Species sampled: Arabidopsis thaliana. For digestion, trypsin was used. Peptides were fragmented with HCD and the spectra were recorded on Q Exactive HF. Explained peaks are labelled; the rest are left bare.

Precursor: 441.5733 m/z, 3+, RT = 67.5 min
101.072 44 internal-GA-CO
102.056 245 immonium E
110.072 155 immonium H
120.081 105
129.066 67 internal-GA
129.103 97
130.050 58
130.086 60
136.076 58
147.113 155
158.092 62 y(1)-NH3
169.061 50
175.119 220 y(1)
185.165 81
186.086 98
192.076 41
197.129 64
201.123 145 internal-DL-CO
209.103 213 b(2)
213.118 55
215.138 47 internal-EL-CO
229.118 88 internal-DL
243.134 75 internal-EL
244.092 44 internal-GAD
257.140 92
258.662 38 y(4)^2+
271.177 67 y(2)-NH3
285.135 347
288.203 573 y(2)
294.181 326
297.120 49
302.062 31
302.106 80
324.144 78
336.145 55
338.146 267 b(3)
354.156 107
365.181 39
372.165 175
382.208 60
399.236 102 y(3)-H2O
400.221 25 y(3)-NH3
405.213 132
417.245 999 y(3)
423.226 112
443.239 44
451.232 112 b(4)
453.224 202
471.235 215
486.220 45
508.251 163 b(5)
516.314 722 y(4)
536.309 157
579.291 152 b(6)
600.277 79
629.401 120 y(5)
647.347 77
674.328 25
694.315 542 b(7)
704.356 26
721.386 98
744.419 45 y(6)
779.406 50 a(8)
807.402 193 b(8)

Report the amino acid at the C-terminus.
Arginine, i.e. R.

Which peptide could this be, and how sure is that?
AHELGADLVEIR
Certainty: 0.99
Apparently also in the isolation window: HFSVEGQLEFK (3+, m/z 440.89): 147.113 y(1); 285.135 b(2); 294.181 y(2); 372.165 b(3); 423.226 y(3); 471.235 b(4); 536.309 y(4); 600.277 b(5); 721.386 y(6)